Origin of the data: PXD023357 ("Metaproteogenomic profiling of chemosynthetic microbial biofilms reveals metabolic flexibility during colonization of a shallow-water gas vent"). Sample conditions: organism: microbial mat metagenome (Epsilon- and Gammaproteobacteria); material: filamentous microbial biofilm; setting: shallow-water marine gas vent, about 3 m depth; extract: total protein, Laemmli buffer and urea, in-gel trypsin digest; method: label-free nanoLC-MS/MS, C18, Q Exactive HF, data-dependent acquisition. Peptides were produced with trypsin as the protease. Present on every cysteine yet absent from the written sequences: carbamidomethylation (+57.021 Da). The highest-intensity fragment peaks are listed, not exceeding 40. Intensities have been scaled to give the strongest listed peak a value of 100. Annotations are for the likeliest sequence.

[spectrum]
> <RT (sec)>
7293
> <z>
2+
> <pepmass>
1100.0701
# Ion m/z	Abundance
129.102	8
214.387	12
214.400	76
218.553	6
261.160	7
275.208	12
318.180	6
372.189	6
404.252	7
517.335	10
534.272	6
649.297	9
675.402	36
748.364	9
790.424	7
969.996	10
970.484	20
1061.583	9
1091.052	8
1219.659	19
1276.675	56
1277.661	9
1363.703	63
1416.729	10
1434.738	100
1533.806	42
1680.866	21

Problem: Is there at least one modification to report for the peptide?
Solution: No reportable modification.

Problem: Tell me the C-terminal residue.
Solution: K, lysine.

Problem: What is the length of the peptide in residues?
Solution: Residues: 22.

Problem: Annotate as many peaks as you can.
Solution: 275.21 = y2+, 404.25 = y3+, 517.34 = y4+, 675.40 = y6+, 790.42 = y7+, 1061.58 = y10+, 1219.66 = y12+, 1276.68 = y13+, 1363.70 = y14+, 1434.74 = y15+, 1533.81 = y16+, 1680.87 = y17+, 970.00 = y20++, 261.16 = b2+, 318.18 = b3+, 129.10 = y1-H2O+, 1416.73 = y15-H2O+, 649.30 = b6-NH3+, 748.36 = b7-NH3+, 1091.05 = parent-H2O++, 372.19 = internal LGNS

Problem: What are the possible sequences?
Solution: FLGNSFVASGGTASLDSAIEKK, 99%

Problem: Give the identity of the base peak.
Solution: What appears at m/z 1434.738 is y15+, namely the last 15 residues (ASGGTASLDSAIEKK), charge 1+.